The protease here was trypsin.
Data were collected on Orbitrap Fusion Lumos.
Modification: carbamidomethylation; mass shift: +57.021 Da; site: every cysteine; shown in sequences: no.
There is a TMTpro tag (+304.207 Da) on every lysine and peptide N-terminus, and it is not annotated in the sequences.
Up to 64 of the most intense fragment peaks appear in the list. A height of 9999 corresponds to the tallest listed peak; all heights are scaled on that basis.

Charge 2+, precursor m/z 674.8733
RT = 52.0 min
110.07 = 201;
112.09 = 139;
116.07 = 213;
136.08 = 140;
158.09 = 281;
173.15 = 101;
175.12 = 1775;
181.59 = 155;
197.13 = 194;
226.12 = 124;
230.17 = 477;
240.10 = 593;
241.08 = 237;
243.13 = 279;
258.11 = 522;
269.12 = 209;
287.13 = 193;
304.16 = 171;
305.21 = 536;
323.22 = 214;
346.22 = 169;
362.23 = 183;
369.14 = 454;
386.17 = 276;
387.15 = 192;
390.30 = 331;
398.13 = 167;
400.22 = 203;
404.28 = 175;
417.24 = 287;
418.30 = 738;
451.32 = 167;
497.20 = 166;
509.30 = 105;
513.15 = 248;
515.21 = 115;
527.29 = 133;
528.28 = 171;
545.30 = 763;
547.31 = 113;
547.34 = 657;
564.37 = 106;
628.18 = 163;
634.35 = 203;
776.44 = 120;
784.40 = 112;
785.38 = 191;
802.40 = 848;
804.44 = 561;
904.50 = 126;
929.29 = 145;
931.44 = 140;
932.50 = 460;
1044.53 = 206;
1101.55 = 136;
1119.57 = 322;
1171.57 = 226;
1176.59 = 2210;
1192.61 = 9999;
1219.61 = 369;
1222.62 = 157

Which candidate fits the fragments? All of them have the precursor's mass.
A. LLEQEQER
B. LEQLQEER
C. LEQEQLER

Answer: C

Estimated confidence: 99%
Peak annotations: 112.09 = imm. R-NH3, 158.09 = y1-NH3, 175.12 = y1, 287.13 = y2-NH3, 304.16 = y2, 305.21 = whole tag, 369.14 = internal EQE-H2O, 386.17 = internal QEQ, 387.15 = internal EQE, 390.30 = a1, 400.22 = y3-NH3, 417.24 = y3, 418.30 = b1, 515.21 = internal EQEQ, 527.29 = y4-H2O, 528.28 = y4-NH3, 545.30 = y4, 547.34 = b2, 776.44 = a4, 784.40 = y6-H2O, 785.38 = y6-NH3, 802.40 = y6, 804.44 = b4, 904.50 = a5, 931.44 = y7, 932.50 = b5